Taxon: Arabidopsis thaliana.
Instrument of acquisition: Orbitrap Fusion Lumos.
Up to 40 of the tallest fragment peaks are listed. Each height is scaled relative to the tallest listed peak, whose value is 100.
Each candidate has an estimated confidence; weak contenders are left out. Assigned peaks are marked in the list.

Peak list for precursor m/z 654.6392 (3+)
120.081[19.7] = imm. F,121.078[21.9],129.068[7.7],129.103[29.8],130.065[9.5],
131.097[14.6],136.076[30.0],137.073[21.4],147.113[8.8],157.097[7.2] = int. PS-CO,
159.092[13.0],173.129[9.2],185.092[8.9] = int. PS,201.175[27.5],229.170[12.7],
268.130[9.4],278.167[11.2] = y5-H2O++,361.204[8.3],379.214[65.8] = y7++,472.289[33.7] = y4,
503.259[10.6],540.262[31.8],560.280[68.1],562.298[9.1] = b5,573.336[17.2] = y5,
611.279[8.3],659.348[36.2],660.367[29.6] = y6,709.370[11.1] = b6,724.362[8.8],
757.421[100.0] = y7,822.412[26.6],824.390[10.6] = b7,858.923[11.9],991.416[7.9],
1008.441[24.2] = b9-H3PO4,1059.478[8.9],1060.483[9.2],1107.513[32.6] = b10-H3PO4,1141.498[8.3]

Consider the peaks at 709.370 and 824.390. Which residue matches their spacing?
The spacing comes out at 115.020. That corresponds to aspartate (D), residue mass 115.027.

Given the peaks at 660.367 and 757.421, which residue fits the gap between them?
The two peaks differ by 97.054; this matches proline (P), residue mass 97.053.

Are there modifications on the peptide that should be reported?
Yes, specifically phosphorylation on S9.

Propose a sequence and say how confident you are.
KSQFAFDDS(+79.97)VPSTPLSR
Assignment confidence: 0.99

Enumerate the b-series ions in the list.
b5, b6 and b7.